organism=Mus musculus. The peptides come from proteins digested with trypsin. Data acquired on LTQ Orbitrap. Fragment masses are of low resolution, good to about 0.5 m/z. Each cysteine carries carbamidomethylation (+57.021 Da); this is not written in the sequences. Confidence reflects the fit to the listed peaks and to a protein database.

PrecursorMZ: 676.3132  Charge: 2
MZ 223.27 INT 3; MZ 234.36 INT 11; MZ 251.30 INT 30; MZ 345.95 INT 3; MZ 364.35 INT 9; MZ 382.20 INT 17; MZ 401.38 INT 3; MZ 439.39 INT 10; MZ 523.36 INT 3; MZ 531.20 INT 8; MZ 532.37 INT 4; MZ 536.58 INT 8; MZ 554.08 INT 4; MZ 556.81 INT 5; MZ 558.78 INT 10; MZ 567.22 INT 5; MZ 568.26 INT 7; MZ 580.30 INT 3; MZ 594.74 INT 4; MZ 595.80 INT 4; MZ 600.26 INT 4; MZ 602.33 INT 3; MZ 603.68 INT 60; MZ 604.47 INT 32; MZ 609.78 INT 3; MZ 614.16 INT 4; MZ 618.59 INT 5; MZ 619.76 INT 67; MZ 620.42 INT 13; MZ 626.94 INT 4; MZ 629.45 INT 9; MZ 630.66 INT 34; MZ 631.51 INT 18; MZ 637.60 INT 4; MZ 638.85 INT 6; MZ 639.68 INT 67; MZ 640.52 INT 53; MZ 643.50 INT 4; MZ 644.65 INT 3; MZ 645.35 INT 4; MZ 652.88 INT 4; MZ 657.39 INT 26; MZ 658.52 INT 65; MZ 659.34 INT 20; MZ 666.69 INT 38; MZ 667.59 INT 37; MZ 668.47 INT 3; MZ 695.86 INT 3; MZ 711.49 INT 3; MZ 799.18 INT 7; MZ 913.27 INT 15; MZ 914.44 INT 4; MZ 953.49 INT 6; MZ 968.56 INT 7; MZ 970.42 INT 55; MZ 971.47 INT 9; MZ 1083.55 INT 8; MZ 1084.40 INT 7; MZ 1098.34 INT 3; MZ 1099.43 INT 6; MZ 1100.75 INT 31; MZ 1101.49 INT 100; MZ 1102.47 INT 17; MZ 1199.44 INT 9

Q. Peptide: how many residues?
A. Its length is 12 residues.

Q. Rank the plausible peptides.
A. IHMGNCAENTAK[Label:13C(6)] 99%

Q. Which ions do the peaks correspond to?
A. 223.27 -> a2, 251.30 -> b2, 364.35 -> b3-18, 382.20 -> b3, 439.39 -> y4 or b4, 568.26 -> y5, 619.76 -> y11^2, 639.68 -> y6, 913.27 -> b8 or y8, 953.49 -> y9-17, 970.42 -> y9, 971.47 -> y9 isotope, 1083.55 -> y10-18, 1101.49 -> y10, 1102.47 -> y10 isotope, 1199.44 -> b11

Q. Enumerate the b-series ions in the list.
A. b2, b3 and b11.

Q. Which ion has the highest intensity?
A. The peak at m/z 1101.49 is the ion y10, which here means the last 10 residues (MGNCAENTAK), charge 1+.